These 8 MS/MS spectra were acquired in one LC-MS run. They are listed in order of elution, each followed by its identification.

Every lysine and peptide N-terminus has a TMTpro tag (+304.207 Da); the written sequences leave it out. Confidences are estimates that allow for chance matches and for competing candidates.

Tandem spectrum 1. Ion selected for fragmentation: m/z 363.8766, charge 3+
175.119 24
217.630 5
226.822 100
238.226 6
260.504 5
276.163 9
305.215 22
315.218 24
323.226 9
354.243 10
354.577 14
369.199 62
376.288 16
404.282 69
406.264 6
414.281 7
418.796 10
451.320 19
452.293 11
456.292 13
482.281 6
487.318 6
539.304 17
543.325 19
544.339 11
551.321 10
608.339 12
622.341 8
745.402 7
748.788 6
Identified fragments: 175.119: y1, 305.215: intact tag, 369.199: y3, 376.288: a1, 404.282: b1, 482.281: y4, 487.318: b2-CH4SO, 539.304: y5, 544.339: b3-CH4SO, 551.321: b2, 608.339: b3, 622.341: y6-CH4SO
Match: VM(ox)GIGHR
Conf.: very high
Competing matches: n/a
Modifications: oxidation on M2
Explained intensity: 48%
Protein: Citrate synthase (citZ, Q6MQB4)

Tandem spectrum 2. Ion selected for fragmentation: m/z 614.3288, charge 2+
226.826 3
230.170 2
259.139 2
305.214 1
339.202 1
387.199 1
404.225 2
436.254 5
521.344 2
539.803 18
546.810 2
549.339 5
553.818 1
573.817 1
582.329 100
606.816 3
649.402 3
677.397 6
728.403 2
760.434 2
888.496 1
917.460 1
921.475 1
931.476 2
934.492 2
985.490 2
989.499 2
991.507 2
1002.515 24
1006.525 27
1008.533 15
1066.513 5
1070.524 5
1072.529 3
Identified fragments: 259.139: y2-NH3, 305.214: intact tag, 387.199: y3-NH3, 404.225: y3, 436.254: b1, 521.344: a2, 549.339: b2, 582.329: precursor-CH4SO^2+, 649.402: a3, 677.397: b3, 728.403: y6-CH4SO, 760.434: b4-CH4SO, 888.496: b5-CH4SO, 934.492: b5-H2O
Match: MIQM(ox)QTR
Conf.: high
Competing matches: n/a
Modifications: oxidation on M4
Explained intensity: 53%
Protein: Large ribosomal subunit protein uL14 (rplN, Q6MJ24)

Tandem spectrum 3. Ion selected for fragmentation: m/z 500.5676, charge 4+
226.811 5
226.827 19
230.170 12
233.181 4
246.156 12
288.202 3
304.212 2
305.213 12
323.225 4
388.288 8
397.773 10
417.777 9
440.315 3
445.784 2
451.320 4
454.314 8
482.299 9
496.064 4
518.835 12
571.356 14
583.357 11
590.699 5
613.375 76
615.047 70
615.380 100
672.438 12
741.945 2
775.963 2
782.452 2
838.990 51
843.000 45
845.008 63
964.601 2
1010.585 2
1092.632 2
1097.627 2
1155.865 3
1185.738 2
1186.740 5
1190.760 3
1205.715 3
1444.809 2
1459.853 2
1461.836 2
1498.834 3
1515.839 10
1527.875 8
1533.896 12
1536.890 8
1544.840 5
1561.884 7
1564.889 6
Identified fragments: 288.202: y2, 305.213: intact tag, 397.773: b2^2+, 417.777: y4^2+, 454.314: b3^2+, 482.299: y5^2+, 496.064: precursor-H2O^4+, 518.835: b4^2+, 571.356: b7^3+, 583.357: b5^2+, 1092.632: y6, 1205.715: y7
Match: GKIEENKLR
Conf.: high
Competing matches: n/a
Modifications: only the fixed ones
Explained intensity: 14%
Protein: Type I restriction-modification system, S subunit (hsdS, Q6MH62)

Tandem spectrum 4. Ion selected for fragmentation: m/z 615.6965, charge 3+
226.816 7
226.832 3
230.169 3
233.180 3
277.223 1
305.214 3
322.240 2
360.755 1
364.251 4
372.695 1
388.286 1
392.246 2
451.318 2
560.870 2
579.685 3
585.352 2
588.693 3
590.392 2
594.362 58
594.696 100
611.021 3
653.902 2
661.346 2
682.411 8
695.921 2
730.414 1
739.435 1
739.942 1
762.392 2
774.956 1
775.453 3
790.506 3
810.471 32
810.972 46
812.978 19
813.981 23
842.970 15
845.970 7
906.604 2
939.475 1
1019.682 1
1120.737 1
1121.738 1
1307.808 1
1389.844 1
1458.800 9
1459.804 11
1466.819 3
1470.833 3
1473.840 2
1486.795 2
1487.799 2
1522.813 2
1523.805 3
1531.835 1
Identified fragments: 305.214: intact tag, 360.755: y3^2+, 364.251: a1, 392.246: b1, 560.870: y7^2+, 590.392: y2-NH3, 594.362: precursor-CH4SO^3+, 594.696: precursor-CH4SO^3+ iso1, 653.902: y9^2+, 661.346: b4-CH4SO, 762.392: b5-CH4SO, 790.506: y4-NH3, 906.604: y5, 939.475: b6, 1019.682: y6, 1120.737: y7, 1121.738: y7 iso1
Match: SM(ox)GETLVSLKR
Conf.: high
Competing matches: n/a
Modifications: oxidation on M2
Explained intensity: 45%
Protein: Putative septation protein SpoVG (spoVG, Q6MJH6)

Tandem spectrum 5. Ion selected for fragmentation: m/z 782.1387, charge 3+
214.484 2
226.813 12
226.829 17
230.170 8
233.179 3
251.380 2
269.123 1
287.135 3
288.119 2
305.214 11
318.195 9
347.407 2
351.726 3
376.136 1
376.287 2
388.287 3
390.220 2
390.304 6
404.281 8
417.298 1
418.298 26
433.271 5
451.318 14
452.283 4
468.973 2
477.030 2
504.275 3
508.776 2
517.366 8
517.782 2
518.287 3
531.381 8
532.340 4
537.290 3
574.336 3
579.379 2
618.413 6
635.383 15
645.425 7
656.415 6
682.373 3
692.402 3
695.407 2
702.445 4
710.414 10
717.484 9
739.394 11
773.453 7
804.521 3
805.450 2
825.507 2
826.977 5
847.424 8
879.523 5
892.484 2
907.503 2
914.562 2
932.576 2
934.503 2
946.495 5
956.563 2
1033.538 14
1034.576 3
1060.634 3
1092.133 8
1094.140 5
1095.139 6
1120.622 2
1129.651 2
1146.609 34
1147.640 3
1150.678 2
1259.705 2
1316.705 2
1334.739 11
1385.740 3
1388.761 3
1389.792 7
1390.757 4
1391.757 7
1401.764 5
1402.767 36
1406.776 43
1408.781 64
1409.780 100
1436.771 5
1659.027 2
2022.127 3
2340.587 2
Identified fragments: 305.214: intact tag, 433.271: b1, 451.318: y1, 508.776: y6-NH3^2+, 532.340: b2, 579.379: y2, 656.415: b6^2+, 695.407: b3, 825.507: y9^2+, 826.977: b9^2+, 879.523: b5, 956.563: y11^2+
Match: QVYALKPEDIQK
Conf.: high
Competing matches: n/a
Modifications: only the fixed ones
Explained intensity: 9%
Protein: Zinc protease (Bd3869, Q6MGQ5)
Apparently also in the isolation window: ILSVSQQSLER (2+), giving 504.275: y4, 531.381: b2, 618.413: b3, 717.484: b4, 847.424: y7, 932.576: b6, 946.495: y8, 1060.634: b7, 1146.609: y10, 1389.792: b10

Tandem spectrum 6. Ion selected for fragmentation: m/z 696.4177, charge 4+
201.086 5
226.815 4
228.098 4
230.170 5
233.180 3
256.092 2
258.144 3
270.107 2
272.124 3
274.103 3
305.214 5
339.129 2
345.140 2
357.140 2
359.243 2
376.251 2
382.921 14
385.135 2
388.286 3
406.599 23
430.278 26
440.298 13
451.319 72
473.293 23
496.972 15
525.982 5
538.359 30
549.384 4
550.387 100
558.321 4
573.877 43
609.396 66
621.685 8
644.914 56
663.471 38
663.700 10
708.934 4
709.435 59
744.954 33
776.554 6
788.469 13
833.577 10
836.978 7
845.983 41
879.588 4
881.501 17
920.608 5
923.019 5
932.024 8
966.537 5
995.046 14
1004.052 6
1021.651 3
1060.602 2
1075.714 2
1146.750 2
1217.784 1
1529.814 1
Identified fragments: 201.086: internal AE, 256.092: internal ASD-H2O, 258.144: internal SGL, 272.124: internal AAE, 274.103: internal ASD, 305.214: intact tag, 345.140: internal ASDA, 376.251: b1, 440.298: b3^2+, 451.319: y1, 538.359: b5^2+, 550.387: y2, 573.877: b6^2+, 609.396: b7^2+, 644.914: b8^2+, 663.471: y3, 709.435: b9^2+, 744.954: b10^2+, 776.554: y4, 788.469: b11^2+, 833.577: y5, 836.978: b12-H2O^2+, 845.983: b12^2+, 879.588: b3, 881.501: b13^2+, 920.608: y6, 923.019: b14-H2O^2+, 932.024: b14^2+, 966.537: b15-H2O^2+, 995.046: b16-H2O^2+, 1004.052: b16^2+, 1021.651: y7, 1060.602: b17^2+, 1075.714: b5, 1146.750: b6, 1217.784: b7
Match: AKAPVAAAEASDATSGLIVK
Conf.: very high
Competing matches: n/a
Modifications: only the fixed ones
Explained intensity: 81%
Protein: Outer membrane protein assembly factor BamA (Bd1493, Q6MMX9)

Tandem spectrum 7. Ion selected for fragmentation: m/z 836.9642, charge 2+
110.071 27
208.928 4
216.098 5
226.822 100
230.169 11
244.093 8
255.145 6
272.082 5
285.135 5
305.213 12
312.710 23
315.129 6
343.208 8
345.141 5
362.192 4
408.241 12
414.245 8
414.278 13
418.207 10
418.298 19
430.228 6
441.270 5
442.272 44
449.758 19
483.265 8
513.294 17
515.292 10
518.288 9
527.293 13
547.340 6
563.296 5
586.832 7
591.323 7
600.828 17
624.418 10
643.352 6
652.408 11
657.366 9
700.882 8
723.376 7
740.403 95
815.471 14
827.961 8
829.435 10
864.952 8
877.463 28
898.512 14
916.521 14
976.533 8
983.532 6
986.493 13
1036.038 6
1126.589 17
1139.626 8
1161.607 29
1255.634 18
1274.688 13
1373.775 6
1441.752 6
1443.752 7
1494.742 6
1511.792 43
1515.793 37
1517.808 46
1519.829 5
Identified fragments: 255.145: y2-NH3, 305.213: intact tag, 418.207: y3-NH3, 418.298: b1, 547.340: b2, 591.323: y5, 827.961: precursor-H2O^2+, 983.532: b6, 1126.589: y10, 1139.626: b8, 1255.634: y11
Match: LETTSFVGVYPR
Conf.: high
Competing matches: n/a
Modifications: only the fixed ones
Explained intensity: 12%
Protein: Uncharacterized protein (Bd2726, Q6MJP4)
Apparently also in the isolation window: HPIYTHFLSQEAQDVIGQVHPQTAPAR (4+), giving 343.208: y3, 414.245: y4, 515.292: y5, 643.352: y6, 652.408: b3, 740.403: y7, 815.471: b4, 877.463: y8, 916.521: b5, 976.533: y9, 1161.607: y11, 1274.688: y12

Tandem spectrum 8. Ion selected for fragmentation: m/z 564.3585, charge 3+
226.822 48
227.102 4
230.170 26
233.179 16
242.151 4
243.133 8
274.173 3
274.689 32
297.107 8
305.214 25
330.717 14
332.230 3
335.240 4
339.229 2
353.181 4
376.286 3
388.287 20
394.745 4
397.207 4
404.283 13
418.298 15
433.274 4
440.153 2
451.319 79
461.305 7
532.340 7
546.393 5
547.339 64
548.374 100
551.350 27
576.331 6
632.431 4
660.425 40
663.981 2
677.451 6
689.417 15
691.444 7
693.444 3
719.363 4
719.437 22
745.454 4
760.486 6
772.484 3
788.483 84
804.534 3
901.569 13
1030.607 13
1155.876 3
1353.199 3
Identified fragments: 242.151: internal LQ, 243.133: internal EL, 274.689: y2^2+, 305.214: intact tag, 418.298: b1, 451.319: y1, 547.339: b2, 548.374: y2, 632.431: a3, 660.425: b3, 760.486: a4, 772.484: y4-H2O, 788.483: b4, 901.569: b5, 1030.607: b6
Match: LELQIELPK
Conf.: very high
Competing matches: n/a
Modifications: only the fixed ones
Explained intensity: 62%
Protein: Putative signal peptide protein containing LysM motif (Bd2473, Q6MKC8)

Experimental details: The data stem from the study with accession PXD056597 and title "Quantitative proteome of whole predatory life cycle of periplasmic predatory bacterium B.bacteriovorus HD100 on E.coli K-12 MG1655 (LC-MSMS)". Sample source (organism): Bdellovibrio bacteriovorus HD100. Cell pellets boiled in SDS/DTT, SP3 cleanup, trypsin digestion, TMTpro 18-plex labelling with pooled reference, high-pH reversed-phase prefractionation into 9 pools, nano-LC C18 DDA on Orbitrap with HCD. Sample details: strain: HD100 and K-12 MG1655; material: cell pellet; genotype: wild type; medium: Ca/HEPES buffer. The digest was prepared with trypsin. The measurements were made on Orbitrap Fusion Lumos.